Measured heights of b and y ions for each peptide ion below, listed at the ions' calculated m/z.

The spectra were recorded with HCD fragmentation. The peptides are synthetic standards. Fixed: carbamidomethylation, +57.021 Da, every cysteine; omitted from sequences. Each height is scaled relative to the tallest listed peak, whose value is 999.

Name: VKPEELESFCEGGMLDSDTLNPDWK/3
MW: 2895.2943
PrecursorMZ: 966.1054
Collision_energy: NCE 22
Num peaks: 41
147.113 95 y_1
228.171 222 b_2
333.192 172 y_2
448.219 45 y_3
545.272 999 y_4
652.312 102 y_11++
659.315 354 y_5
674.808 46 b_11++
696.393 31 b_6
703.319 44 b_12++
717.832 71 y_12++
731.830 157 b_13++
772.399 155 y_6
774.854 60 y_14++
797.350 226 b_14++
825.435 109 b_7
853.892 183 b_15++
873.446 159 y_7
911.405 299 b_16++
919.390 54 y_16++
954.921 50 b_17++
988.473 175 y_8
1012.435 95 b_18++
1059.536 80 b_9
1062.959 86 b_19++
1075.505 274 y_9
1119.501 77 b_20++
1176.522 304 b_21++
1190.532 565 y_10
1219.566 44 b_10
1225.048 33 b_22++
1282.562 47 b_23++
1303.616 272 y_11
1335.073 82 y_23++
1348.609 71 b_11
1405.630 37 b_12
1434.657 40 y_12
1462.652 79 b_13
1491.678 33 y_13
1548.700 54 y_14
1593.692 60 b_14

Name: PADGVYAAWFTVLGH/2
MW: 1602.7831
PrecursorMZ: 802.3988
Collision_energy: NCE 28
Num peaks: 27
156.077 532 y_1
169.097 336 b_2
213.098 600 y_2
284.124 659 b_3
326.182 420 y_3
341.146 662 b_4
425.251 165 y_4
440.214 896 b_5
526.298 277 y_5
582.795 11 y_10++
603.277 349 b_6
673.367 338 y_6
674.314 238 b_7
745.352 269 b_8
859.446 431 y_7
930.483 472 y_8
1001.520 496 y_9
1078.499 77 b_10
1164.584 999 y_10
1179.547 59 b_11
1263.652 75 y_11
1278.615 36 b_12
1320.674 124 y_12
1391.699 37 b_13
1435.700 221 y_13
1448.721 30 b_14
1506.738 89 y_14

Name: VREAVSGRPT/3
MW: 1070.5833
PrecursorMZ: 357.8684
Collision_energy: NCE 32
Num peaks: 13
120.066 4 y_1
193.113 26 b_3++
217.118 233 y_2
228.632 13 b_4++
256.177 114 b_2
259.140 32 y_5++
373.219 35 y_3
385.219 375 b_3
430.241 346 y_4
456.257 826 b_4
517.273 999 y_5
555.325 106 b_5
616.341 48 y_6

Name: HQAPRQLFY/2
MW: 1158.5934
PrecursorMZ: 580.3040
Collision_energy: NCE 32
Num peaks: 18
182.081 121 y_1
266.125 475 b_2
295.662 31 b_5++
329.150 95 y_2
337.162 84 b_3
359.691 89 b_6++
412.227 14 y_6++
416.233 215 b_7++
489.767 176 b_8++
511.775 9 y_8++
590.316 26 b_5
718.374 35 b_6
726.393 36 y_5
823.446 443 y_6
831.458 84 b_7
894.483 999 y_7
978.527 42 b_8
1022.542 638 y_8

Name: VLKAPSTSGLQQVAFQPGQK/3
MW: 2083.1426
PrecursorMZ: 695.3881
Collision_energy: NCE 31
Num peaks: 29
147.113 107 y_1
213.160 140 b_2
275.171 37 y_2
332.193 38 y_3
341.255 37 b_3
388.208 22 y_7++
412.292 143 b_4
421.243 54 b_9++
429.246 999 y_4
477.785 45 b_10++
541.814 73 b_11++
557.304 183 y_5
565.801 19 y_10++
605.843 133 b_12++
655.377 44 b_13++
690.896 17 b_14++
704.373 292 y_6
775.410 746 y_7
784.456 24 b_8
836.936 26 y_16++
841.478 210 b_9
872.455 33 y_17++
874.478 349 y_8
936.502 59 y_18++
954.562 134 b_10
1002.537 158 y_9
1082.620 104 b_11
1130.595 59 y_10
1210.679 39 b_12

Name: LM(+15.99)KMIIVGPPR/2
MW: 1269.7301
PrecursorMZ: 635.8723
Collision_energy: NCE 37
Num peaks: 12
175.119 468 y_1
261.127 171 b_2
272.172 86 y_2
369.224 71 y_3
389.222 52 b_3
426.246 407 y_4
520.262 61 b_4
525.314 483 y_5
638.398 686 y_6
751.482 787 y_7
882.523 999 y_8
1010.618 796 y_9